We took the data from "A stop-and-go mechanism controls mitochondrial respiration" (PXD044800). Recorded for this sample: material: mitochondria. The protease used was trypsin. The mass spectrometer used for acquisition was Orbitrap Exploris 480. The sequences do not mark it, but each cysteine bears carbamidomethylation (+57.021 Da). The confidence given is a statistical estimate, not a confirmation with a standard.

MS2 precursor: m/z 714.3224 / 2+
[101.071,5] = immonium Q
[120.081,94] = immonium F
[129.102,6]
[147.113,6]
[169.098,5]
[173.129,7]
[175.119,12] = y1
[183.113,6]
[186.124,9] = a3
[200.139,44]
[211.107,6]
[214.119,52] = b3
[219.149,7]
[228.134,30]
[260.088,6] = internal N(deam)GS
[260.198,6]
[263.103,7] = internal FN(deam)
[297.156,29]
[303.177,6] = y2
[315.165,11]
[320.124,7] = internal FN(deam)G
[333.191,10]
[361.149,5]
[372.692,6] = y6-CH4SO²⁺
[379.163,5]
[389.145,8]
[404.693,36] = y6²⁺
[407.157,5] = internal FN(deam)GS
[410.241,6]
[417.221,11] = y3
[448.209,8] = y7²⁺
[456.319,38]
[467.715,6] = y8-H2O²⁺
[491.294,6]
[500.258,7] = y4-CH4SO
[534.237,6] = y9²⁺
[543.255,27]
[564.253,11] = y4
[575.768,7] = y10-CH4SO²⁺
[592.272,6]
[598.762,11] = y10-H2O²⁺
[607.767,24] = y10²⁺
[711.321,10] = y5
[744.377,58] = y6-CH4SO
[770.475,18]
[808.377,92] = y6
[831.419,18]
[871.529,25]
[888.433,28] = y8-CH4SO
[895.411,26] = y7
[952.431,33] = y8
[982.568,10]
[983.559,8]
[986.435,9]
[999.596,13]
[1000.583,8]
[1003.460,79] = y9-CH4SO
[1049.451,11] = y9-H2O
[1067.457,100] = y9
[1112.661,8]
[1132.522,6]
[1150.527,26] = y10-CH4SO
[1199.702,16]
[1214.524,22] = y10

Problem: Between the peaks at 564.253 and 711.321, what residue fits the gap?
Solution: The spacing comes out at 147.068. That corresponds to phenylalanine (F), residue mass 147.068.

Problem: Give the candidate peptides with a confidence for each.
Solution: GGVFN(deam)GSPFM(ox)NQR
ID confidence: 99%